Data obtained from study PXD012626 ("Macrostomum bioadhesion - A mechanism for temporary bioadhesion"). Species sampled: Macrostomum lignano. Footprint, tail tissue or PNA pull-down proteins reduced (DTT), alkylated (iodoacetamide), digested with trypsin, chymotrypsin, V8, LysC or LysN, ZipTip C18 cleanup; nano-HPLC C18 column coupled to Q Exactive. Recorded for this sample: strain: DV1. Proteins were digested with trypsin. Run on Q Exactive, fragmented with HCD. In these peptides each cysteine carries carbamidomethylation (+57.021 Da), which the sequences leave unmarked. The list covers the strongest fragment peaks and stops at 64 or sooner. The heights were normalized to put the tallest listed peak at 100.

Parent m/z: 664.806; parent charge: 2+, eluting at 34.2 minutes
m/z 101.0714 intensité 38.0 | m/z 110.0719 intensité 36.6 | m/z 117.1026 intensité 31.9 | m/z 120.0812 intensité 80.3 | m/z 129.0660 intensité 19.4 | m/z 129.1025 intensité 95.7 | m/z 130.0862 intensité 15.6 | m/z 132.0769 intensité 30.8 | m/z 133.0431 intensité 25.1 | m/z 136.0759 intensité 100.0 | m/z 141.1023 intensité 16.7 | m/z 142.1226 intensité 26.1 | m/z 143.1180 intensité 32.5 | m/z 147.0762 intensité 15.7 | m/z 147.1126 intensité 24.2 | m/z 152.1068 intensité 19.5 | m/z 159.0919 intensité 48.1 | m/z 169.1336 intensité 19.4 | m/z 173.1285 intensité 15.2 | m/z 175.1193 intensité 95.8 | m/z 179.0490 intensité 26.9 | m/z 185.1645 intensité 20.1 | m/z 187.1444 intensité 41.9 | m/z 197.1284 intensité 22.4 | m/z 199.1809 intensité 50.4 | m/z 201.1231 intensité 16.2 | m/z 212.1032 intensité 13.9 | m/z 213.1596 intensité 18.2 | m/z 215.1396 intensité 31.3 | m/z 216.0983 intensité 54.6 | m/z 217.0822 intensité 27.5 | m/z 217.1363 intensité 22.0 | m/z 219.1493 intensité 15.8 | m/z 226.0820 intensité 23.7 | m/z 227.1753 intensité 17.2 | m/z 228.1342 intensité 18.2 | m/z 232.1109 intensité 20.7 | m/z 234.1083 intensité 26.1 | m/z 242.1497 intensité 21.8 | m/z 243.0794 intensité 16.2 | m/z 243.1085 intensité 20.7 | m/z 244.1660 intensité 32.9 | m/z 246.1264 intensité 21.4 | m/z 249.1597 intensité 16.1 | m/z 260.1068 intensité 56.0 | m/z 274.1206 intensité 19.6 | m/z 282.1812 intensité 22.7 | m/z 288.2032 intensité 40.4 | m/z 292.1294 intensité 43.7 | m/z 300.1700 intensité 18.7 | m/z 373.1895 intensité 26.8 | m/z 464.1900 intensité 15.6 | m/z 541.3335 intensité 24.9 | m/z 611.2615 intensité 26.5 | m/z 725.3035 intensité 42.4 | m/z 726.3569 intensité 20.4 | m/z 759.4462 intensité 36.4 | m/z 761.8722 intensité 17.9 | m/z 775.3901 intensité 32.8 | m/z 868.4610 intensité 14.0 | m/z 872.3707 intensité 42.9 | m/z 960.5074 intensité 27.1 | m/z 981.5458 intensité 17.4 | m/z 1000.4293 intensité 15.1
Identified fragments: 175.1193 (y1 +R); 464.1900 (y3 +CE); 611.2615 (y4 +F); 725.3035 (y5 +N); 872.3707 (y6 +F); 1000.4293 (y7 +Q); 215.1396 (b2 +LT); 197.1284 (b2-H2O); 187.1444 (a2); 101.0714 (imm Q); 120.0812 (imm F); 133.0431 (imm C(cam))
Best hit: LTNQFNFCER
Chance of being right: 99%
Runners-up: none
Calculated monoisotopic mass: 1327.5979 Da; Share of listed intensity explained: 25%; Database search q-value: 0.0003; Observed mass: 1327.597 Da; Residues the ladder does not order: L1-T2, C8-E9